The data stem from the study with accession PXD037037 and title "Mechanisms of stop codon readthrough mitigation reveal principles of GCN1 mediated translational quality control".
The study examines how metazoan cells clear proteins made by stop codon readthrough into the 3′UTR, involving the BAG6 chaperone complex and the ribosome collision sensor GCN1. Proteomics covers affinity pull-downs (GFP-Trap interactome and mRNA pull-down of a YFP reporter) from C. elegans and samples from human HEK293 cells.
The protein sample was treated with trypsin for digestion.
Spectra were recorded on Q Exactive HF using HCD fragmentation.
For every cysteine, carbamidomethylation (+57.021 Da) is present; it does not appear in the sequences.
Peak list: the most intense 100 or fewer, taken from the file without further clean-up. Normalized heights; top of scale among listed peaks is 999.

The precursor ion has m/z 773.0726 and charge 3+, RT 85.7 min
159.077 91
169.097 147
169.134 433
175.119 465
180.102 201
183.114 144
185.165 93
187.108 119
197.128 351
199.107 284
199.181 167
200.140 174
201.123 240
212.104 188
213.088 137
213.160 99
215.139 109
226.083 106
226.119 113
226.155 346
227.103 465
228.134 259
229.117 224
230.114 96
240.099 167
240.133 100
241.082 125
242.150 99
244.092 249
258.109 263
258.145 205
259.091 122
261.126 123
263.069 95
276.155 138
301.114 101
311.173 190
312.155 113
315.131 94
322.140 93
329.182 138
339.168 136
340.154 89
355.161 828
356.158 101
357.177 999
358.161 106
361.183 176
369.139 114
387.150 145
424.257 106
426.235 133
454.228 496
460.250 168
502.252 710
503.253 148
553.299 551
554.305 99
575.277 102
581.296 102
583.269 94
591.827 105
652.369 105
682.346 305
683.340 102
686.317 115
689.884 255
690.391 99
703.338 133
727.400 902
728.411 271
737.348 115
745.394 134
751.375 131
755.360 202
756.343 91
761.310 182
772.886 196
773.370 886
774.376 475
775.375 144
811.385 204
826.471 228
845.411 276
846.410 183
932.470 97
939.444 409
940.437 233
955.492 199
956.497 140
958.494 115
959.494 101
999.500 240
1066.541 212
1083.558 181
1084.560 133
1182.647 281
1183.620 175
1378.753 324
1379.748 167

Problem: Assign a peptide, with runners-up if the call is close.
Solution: PEQVVEEQPVVQEVPKPEEK
Reliability: 99%

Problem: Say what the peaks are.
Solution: 199.11: a2 | 227.10: b2 | 258.15: y2-H2O | 276.16: y2 | 339.17: int EQV-H2O | 355.16: b3 | 357.18: int EQV | 358.16: int VEE | 369.14: int EEQ-H2O | 387.15: int EEQ | 424.26: int QPVV | 426.24: a4 | 454.23: b4 | 502.25: y4 | 503.25: y4 isotope | 553.30: b5 | 554.31: b5 isotope | 581.30: int PKPEE | 591.83: y10++ | 652.37: int PVVQEV | 682.35: b6 | 689.88: y12++ | 690.39: y12++ isotope | 727.40: y6 | 745.39: y13-NH3++ | 811.39: b7 | 826.47: y7 | 939.44: b8 | 1066.54: y9-NH3 | 1083.56: y9 | 1084.56: y9 isotope | 1182.65: y10 | 1378.75: y12 | 1379.75: y12 isotope